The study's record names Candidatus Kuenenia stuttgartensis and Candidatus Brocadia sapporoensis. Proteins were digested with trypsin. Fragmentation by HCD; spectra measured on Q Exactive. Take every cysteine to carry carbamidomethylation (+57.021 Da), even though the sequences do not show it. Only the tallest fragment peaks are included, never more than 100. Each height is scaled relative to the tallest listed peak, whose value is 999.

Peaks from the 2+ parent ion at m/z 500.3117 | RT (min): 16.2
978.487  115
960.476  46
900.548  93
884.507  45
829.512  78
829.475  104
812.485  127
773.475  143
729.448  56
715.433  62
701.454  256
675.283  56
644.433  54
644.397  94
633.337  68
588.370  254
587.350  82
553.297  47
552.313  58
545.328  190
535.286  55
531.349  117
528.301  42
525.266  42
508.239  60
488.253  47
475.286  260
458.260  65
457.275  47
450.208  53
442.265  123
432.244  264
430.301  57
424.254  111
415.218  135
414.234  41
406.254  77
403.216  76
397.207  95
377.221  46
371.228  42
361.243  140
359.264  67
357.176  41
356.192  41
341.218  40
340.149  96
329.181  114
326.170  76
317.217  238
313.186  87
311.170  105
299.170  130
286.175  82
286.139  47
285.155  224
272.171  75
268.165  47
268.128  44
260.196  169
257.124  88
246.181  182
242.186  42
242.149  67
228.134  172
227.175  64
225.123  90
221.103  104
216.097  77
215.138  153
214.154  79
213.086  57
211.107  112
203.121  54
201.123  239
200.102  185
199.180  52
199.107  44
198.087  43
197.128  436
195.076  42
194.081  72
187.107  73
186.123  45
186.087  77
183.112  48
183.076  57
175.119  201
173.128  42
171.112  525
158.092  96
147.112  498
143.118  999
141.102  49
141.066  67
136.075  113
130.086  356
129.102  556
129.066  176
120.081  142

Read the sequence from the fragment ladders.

Precursor at m/z 500.3117 and 2+, hence neutral mass 998.609 Da.

Reading from the C-terminal end, the y series starts at water plus a proton (19.018):
y1 147.112: +128.094 = K
y2 260.196: +113.084 = L/I
y3 361.243: +101.047 = T
y4 475.286: +114.043 = N
y5 588.370: +113.084 = L/I
y6 701.454: +113.084 = L/I
y7 829.512: +128.058 = Q
y8 900.548: +71.036 = A
Final y -> MH+: 99.07 = V

b ladder as read from the N-terminus, with a proton (1.007) as the base:
b2 171.112: +170.105 = a gap (could be A + V, or G + L/I, in either order)
b3 299.170: +128.058 = Q

Calculated mass 998.612 Da; matched peptide VAQLINTLK. Caveat: nothing in these steps tells L from I.

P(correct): 99%
Interpreted peaks:
- a2, 143.118
- y1-H2O, 129.102
- b2, 171.112
- y1, 147.112
- y1-NH3, 130.086
- y4, 475.286
- y6, 701.454
- y5, 588.370
- y2, 260.196
- y3, 361.243
- b3, 299.170
- y7-NH3, 812.485
- y8-NH3^2, 442.265
- INT internal, 329.181
- INT-H2O internal, 311.170
- y8, 900.548
- AQL internal, 313.186
- y5-NH3^2, 286.175
- y7, 829.512
- y7-H2O^2, 406.254
- y4-NH3, 458.260
- y4-H2O, 457.275
- y2-H2O, 242.186
- LIN internal, 341.218